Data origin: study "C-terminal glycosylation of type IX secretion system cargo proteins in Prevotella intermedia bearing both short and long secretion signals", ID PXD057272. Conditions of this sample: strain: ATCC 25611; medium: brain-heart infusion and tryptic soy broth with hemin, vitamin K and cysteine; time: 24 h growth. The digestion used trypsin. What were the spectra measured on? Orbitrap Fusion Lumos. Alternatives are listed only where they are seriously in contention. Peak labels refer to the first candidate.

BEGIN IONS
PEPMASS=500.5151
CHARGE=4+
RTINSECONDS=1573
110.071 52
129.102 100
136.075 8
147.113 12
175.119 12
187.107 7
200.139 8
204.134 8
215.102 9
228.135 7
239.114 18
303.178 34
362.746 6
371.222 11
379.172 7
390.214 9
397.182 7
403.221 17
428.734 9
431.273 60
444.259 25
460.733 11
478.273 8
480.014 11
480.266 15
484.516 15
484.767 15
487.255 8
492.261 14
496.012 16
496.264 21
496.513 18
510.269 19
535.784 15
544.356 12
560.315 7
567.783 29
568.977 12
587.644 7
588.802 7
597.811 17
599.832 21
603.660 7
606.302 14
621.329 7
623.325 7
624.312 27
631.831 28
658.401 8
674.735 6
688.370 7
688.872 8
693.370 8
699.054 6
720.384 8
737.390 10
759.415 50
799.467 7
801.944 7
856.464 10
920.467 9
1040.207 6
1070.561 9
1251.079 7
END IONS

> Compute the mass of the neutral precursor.
It comes to 1998.031 Da, via (m/z − 1.00728) × 4.

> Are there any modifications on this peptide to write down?
Yes. To report: oxidation on M12.

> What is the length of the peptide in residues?
The peptide has 18 residues.

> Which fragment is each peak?
y1+ = 175.119; y3+ = 303.178; y4+ = 431.273; y5+ = 544.356; y6+ = 658.401; y7++ = 403.221; y8+ = 920.467; y8++ = 460.733; y10++ = 567.783; y11++ = 631.831; y12++ = 688.370; y14++ = 801.944; y16+++ = 587.644; y17+++ = 621.329; b2+ = 239.114; b4+ = 397.182; b5+ = 510.269; b6+ = 624.312; b7+ = 737.390; b11++ = 597.811; y7-CH4SO++ = 371.222; y8-CH4SO+ = 856.464; y8-CH4SO++ = 428.734; y10-CH4SO+ = 1070.561; y10-CH4SO++ = 535.784; y11-CH4SO++ = 599.832; y11-NH3++ = 623.325; b4-H2O+ = 379.172; b5-H2O+ = 492.261; b6-H2O+ = 606.302; b11-H2O++ = 588.802; precursor-CH4SO++++ = 484.516; precursor-H2O++++ = 496.012; precursor-NH3++++ = 496.264; int. DV-CO = 187.107; int. LN-CO = 200.139; int. DV = 215.102; int. LN = 228.135; imm(H) = 110.071; precursor-CH4SO++++ isotope = 484.767; precursor-NH3++++ isotope = 496.513; y12++ isotope = 688.872

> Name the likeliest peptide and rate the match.
  HTGTLNIKDVDM(+15.99)NIKGAR 0.99

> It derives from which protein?
Uncharacterized protein (CTI18_03810, A0A2G8IAH0), residues 160 to 177; the same sequence is also encoded elsewhere (other genes: 4).

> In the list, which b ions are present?
b2, b4, b5, b6, b7 and b11.

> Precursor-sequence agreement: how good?
The mass error is -0.2 ppm, as the calculated m/z is 500.5152.

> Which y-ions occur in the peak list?
y1, y3, y4, y5, y6, y7, y8, y10, y11, y12, y14, y16 and y17.